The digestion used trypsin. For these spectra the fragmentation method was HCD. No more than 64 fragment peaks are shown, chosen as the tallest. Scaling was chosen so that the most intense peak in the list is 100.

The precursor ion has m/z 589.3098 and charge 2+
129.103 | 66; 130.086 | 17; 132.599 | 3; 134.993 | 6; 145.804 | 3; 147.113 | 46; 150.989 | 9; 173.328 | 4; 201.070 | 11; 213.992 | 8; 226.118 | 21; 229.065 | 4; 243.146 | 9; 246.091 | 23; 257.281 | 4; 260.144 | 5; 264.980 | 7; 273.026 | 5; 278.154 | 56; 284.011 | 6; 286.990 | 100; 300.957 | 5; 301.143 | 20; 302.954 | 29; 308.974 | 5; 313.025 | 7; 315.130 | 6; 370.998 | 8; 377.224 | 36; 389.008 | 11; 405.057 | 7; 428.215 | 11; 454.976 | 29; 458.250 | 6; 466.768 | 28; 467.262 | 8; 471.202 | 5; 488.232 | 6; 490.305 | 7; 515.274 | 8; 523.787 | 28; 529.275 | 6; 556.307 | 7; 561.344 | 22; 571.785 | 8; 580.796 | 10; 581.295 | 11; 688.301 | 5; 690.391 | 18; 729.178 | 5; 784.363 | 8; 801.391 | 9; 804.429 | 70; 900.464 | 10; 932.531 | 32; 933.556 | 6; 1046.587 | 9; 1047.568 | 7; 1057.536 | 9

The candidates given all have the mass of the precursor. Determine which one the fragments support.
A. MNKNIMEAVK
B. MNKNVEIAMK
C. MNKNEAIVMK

C; MNKNEAIVMK. Matching b and y ions: 9 for A, 11 for B and 16 for C.

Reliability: secure
Annotation: 129.103: y1-H2O, 130.086: y1-NH3, 147.113: y1, 229.065: b2-NH3, 243.146: int. NK, 246.091: b2, 260.144: y2-H2O, 278.154: y2, 315.130: int. NEA, 377.224: y3, 428.215: int. NEAI, 458.250: y8-NH3 2+, 466.768: y8 2+, 471.202: b4-NH3, 488.232: b4, 490.305: y4, 515.274: y9-NH3 2+, 523.787: y9 2+, 561.344: y5, 580.796: parent-NH3 2+, 581.295: parent-NH3 2+ isotope, 688.301: b6, 690.391: y6, 784.363: b7-NH3, 801.391: b7, 804.429: y7, 900.464: b8, 932.531: y8, 1046.587: y9